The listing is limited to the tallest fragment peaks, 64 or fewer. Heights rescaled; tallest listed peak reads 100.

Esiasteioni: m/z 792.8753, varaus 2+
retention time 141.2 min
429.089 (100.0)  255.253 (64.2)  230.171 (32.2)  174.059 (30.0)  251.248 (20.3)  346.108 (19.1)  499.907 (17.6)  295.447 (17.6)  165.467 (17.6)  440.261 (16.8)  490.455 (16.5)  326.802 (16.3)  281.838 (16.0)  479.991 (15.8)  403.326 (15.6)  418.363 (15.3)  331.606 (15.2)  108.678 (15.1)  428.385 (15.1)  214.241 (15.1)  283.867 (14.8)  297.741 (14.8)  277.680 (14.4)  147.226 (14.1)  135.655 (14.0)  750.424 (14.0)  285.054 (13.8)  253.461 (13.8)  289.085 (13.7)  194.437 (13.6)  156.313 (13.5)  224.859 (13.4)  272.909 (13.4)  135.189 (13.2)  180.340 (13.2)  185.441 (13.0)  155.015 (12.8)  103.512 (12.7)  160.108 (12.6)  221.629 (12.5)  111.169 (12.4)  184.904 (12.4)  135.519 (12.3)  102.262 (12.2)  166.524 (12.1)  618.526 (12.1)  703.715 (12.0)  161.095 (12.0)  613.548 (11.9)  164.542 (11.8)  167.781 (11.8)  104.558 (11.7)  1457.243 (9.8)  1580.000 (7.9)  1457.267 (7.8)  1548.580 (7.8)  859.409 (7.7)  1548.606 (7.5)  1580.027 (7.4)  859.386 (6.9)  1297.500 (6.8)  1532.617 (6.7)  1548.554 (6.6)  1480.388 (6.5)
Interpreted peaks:
* 750.424 = y5
* 174.059 = b1 +[Acetyl]-M
* 289.085 = b2 +D
* 346.108 = b3 +G
* 230.171 = intact tag
Candidate peptides:
  [Acetyl]-MDGFDNLSASEK[TMT6plex] (probable, 90%)
Modifications: acetylation on the N-terminus and a TMT 6/10/11-plex tag on K12 | Molecular formula: C64[13C]4H106N15[15N]O25S | Mass error: +1.3 ppm | Share of listed intensity explained: 11% | Cleavages seen: 4 of 11 | Species: Cyprinodon variegatus | Order not shown by the fragments: F4-L7, S8-K12

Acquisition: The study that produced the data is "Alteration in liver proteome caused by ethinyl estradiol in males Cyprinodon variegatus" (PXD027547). Organism: Cyprinodon variegatus. Recorded for this sample: run type: fraction series; material: liver; sex: male; TMT mix: 5 ethinyl estradiol 100 ng/L pools and 5 solvent control (DMSO) pools; time: 7 days exposure. The digestion used trypsin. MS/MS acquired on LTQ Orbitrap Elite.